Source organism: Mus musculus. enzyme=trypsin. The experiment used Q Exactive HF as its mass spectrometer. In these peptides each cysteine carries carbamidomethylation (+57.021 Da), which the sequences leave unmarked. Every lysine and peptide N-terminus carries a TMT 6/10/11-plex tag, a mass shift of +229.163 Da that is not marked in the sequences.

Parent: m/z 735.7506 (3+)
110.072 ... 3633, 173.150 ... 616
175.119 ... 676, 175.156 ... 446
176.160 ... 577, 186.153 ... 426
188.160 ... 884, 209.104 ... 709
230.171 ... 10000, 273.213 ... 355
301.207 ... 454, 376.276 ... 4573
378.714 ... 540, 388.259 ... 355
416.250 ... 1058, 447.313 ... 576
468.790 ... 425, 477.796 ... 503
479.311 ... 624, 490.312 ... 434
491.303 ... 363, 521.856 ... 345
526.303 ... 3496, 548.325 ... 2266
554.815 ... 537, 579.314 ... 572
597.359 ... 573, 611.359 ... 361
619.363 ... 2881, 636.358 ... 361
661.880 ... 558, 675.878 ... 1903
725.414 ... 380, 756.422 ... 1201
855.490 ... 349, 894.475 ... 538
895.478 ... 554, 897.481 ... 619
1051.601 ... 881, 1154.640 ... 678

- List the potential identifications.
  WYKDGIEVHAGDK, probability 99%

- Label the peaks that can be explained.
  imm H = 110.072 | internal-HA = 209.104 | cleaved tag = 230.171 | y1 = 376.276 | y5++ = 378.714 | a1 = 388.259 | b1 = 416.250 | b3++ = 468.790 | y2 = 491.303 | b4++ = 526.303 | y3 = 548.325 | b5++ = 554.815 | b2 = 579.314 | b6++ = 611.359 | y4 = 619.363 | internal-YKD = 636.358 | b7++ = 675.878 | b8++ = 725.414 | y5 = 756.422 | y6 = 855.490 | b4 = 1051.601 | y9 = 1154.640

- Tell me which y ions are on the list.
  y1, y2, y3, y4, y5, y6 and y9.

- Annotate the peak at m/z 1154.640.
  m/z 1154.640 = y9; the last 9 residues (GIEVHAGDK), charge 1+.

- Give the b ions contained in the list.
  b1, b2, b3, b4, b5, b6, b7 and b8.